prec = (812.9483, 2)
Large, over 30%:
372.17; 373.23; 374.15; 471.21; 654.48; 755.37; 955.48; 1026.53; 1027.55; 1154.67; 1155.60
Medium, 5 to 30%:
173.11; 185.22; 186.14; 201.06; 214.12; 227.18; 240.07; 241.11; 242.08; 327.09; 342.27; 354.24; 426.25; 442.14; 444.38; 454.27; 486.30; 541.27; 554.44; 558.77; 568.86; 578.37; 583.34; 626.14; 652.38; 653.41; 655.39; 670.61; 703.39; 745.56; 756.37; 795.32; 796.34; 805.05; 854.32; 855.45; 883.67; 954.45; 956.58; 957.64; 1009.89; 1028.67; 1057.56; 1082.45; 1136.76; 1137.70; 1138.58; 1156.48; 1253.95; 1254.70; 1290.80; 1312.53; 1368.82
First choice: ASVNVQATVTPALPEK
Estimated probability: 0.99
Precursor error: -0.7 ppm
Backbone bonds with an ion: 8 of 15
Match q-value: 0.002
Matched peaks: 373.23 is y3 | 486.30 is y4 | 654.48 is y6 | 755.37 is y7 | 955.48 is y9 | 1026.53 is y10 | 1154.67 is y11 | 372.17 is b4 | 471.21 is b5 | 240.07 is b3-H2O | 354.24 is b4-H2O | 454.27 is b5-NH3 | 652.38 is b7-H2O | 954.45 is b10-NH3 | 655.39 is y6 13C | 756.37 is y7 13C | 956.58 is y9 13C | 1155.60 is y11 13C

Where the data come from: The analysed material came from Danio rerio. Recorded for this sample: material: extracellular vesicles. Digestion of the proteins employed trypsin. The measurements used LTQ Orbitrap as the mass spectrometer and HCD for fragmentation. Fragment tolerance: 0.5 m/z.